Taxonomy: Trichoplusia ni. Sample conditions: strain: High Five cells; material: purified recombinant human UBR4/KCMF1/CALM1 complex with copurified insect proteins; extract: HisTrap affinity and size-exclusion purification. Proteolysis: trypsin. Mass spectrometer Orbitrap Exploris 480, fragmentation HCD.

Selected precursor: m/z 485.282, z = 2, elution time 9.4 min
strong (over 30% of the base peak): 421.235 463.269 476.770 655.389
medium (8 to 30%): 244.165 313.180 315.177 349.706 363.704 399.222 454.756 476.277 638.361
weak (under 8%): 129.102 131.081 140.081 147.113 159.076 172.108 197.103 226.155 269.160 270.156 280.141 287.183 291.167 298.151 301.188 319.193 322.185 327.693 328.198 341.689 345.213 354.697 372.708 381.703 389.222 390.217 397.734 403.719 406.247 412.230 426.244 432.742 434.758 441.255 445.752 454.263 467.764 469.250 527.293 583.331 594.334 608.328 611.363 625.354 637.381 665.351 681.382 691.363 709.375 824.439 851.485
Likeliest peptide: TGRPGRTPK
Reliability: confident
Lower-ranked matches: n/a
Theoretical neutral mass: 968.5516 Da
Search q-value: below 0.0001
From protein: Chromodomain-helicase-DNA-binding protein Mi-2 homolog isoform X1 (LOC113504594, A0A7E5WPT3)
Residues: 228-236
Protein's organism: Trichoplusia ni
Observed mass: 968.549 Da
Fragment annotation:
ion	m/z
precursor-NH3^2	476.770
y6	655.389
precursor-H2O^2	476.277
b3	315.177
b7^2	363.704
b6^2	313.180
y2	244.165
y6-NH3	638.361
b7-NH3	709.375
b4	412.230
b2	159.076
b3-NH3	298.151
y6^2	328.198
y6-H2O	637.381
a3	287.183
y7-NH3^2	397.734
y1-H2O	129.102
y2-H2O	226.155
y3	345.213
a5	441.255
y8-NH3^2	426.244
y8^2	434.758
b6	625.354
b6-NH3	608.328
y8-NH3	851.485
y1	147.113
b7-H2O^2	354.697
b8-NH3^2	403.719
y6-H2O^2	319.193
a2	131.081
y7^2	406.247
b5	469.250